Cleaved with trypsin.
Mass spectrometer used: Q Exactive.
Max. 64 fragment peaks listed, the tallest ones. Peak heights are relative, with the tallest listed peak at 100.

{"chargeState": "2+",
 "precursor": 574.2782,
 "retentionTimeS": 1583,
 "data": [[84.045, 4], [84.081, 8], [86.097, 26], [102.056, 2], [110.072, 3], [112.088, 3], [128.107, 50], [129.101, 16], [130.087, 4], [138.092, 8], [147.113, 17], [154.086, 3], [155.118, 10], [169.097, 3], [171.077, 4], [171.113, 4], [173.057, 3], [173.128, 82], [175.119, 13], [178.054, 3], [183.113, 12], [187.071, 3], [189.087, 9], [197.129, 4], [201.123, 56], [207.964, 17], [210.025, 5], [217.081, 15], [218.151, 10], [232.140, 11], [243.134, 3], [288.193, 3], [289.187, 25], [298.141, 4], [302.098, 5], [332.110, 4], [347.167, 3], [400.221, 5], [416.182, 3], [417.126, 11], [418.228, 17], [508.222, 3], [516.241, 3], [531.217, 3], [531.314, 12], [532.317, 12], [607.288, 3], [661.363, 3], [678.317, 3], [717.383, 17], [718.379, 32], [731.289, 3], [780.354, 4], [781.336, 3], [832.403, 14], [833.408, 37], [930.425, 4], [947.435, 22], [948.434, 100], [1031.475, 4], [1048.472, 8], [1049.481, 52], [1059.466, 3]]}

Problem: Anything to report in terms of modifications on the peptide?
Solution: Negative.

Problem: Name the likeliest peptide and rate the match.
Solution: {"VTDDGEIEAAK": 0.99}

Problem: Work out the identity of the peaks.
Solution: 84.045: imm(E-H2O) | 84.081: imm(K-NH3) | 86.097: imm(L/I) | 102.056: imm(E) | 129.101: y1-H2O | 130.087: y1-NH3 | 147.113: y1 | 173.128: a2 | 183.113: b2-H2O | 201.123: b2 | 218.151: y2 | 289.187: y3 | 298.141: b3-H2O | 302.098: internal DGE | 332.110: internal TDD | 400.221: y4-H2O | 417.126: internal DDGE | 418.228: y4 | 531.314: y5 | 717.383: y7 | 832.403: y8 | 947.435: y9 | 1048.472: y10

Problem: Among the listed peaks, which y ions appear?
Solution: y1, y2, y3, y4, y5, y7, y8, y9 and y10.